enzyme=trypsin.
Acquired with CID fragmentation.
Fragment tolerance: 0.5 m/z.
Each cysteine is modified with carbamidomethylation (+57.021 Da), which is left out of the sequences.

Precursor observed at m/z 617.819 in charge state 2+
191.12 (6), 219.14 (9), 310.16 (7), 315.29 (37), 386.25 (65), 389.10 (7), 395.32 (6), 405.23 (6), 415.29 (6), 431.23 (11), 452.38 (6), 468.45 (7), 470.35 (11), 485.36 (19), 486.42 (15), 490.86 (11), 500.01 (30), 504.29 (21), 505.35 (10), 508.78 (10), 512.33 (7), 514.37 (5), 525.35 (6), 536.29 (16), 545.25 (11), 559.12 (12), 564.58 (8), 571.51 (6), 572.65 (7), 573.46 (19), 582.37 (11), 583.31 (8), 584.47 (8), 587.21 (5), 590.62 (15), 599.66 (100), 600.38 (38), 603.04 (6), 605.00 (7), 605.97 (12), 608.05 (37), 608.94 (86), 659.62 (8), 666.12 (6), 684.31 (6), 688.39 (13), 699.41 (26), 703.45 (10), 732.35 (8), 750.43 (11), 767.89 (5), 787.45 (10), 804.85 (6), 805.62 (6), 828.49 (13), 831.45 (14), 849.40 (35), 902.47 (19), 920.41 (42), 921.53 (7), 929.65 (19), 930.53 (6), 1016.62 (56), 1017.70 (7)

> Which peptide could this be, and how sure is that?
1. AFSTEDVVAPAK: very strong

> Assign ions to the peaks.
608.94: p-H2O²⁺, 386.25: y4, 1016.62: y10, 920.41: b9, 315.29: y3, 849.40: b8, 699.41: y7, 485.36: y5, 573.46: y11-H2O²⁺, 902.47: b9-H2O, 929.65: y9, 536.29: b5, 831.45: b8-H2O, 828.49: y8, 582.37: y11²⁺, 750.43: b7, 508.78: y10²⁺, 219.14: b2, 584.47: y6, 732.35: b7-H2O, 1017.70: y10 isotope, 389.10: b4-H2O, 921.53: b9 isotope, 191.12: a2, 930.53: y9 isotope

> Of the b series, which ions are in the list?
b2, b5, b7, b8 and b9.

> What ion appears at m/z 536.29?
The ion observed at m/z 536.29 is b5. It represents the first 5 residues (AFSTE), charge 1+.

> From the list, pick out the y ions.
y3, y4, y5, y6, y7, y8, y9, y10 and y11.